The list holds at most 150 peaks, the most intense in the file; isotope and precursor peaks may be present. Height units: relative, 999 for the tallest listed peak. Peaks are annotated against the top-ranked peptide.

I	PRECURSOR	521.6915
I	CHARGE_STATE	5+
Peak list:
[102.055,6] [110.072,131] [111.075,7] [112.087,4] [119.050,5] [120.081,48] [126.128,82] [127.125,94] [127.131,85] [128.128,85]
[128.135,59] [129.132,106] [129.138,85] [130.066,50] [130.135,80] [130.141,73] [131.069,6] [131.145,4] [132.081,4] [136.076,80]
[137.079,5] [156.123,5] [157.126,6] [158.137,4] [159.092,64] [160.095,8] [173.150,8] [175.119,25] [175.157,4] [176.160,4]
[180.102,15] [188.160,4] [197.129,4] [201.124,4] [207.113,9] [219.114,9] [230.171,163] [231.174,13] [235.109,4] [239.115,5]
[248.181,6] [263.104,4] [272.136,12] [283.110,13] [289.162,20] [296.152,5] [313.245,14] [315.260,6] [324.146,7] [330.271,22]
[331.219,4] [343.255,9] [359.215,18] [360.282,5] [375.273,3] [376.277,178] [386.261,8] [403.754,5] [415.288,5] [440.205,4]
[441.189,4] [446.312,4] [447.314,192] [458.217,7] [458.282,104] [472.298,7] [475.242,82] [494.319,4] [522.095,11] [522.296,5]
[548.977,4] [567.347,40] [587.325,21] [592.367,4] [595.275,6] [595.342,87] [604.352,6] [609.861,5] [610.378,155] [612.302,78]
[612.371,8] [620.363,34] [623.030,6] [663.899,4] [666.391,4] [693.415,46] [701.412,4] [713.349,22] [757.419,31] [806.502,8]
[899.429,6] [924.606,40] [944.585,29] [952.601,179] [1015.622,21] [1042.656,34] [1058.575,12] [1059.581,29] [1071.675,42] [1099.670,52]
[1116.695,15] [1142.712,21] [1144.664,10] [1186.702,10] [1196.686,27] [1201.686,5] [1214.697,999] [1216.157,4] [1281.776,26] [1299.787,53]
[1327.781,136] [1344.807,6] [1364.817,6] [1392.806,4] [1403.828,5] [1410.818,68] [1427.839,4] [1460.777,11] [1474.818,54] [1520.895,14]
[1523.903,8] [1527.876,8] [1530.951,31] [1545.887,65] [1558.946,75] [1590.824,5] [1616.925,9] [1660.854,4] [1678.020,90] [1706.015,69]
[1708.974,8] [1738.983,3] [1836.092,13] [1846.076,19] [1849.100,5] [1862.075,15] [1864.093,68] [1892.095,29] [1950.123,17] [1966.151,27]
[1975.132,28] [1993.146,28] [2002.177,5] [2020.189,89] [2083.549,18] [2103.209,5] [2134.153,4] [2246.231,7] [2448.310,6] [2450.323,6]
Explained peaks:
175.119  y1+ +R
289.162  y2+ +N
475.242  y3+ +W
612.302  y4+ +H
713.349  y5+ +T
899.429  y6+ +W
1460.777  y9+ +GK(tmt)F
1660.854  y11+ +AE
2246.231  y14+ +IDK(tmt)
359.215  b1+ +(tmt)-E
472.298  b2+ +I
587.325  b3+ +D
944.585  b4+ +K(tmt)
1015.622  b5+ +A
1144.664  b6+ +E
1201.686  b7+ +G
1558.946  b8+ +K(tmt)
1706.015  b9+ +F
1892.095  b10+ +W
1993.146  b11+ +T
272.136  y2-NH3+
458.217  y3-NH3+
595.275  y4-NH3+
1975.132  b11-H2O+
331.219  a1+
1530.951  a8+
1678.020  a9+
1864.093  a10+
102.055  imm E
110.072  imm H
112.087  imm R-NH3
120.081  imm F
159.092  imm W
230.171  intact tag
126.128  reporter ion
127.125  reporter ion
127.131  reporter ion
128.128  reporter ion
128.135  reporter ion
129.132  reporter ion
129.138  reporter ion
130.135  reporter ion
130.141  reporter ion
131.145  reporter ion
111.075  imm H M+1
160.095  imm W M+1
231.174  intact tag M+1
Top hit: (tmt)-EIDK(tmt)AEGK(tmt)FWTHWNR (confidence 99%)
PTMs: a TMT 6/10/11-plex tag on the N-terminus, a TMT 6/10/11-plex tag on K4 and a TMT 6/10/11-plex tag on K8; Theoretical neutral mass: 2603.4217 Da; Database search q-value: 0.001; Protein: Splicing factor 3A subunit 2 (SF3A2, Q15428); Taxon: Homo sapiens; Order not shown by the fragments: none

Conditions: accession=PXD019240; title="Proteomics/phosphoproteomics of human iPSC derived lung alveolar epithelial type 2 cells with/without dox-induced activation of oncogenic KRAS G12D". Organism: Homo sapiens. Proteolysis was carried out with trypsin. Measurements were performed with Q Exactive HF-X as the instrument. Peaks come from MaxQuant's processed lists, in which most multiply charged fragments are given as 1+.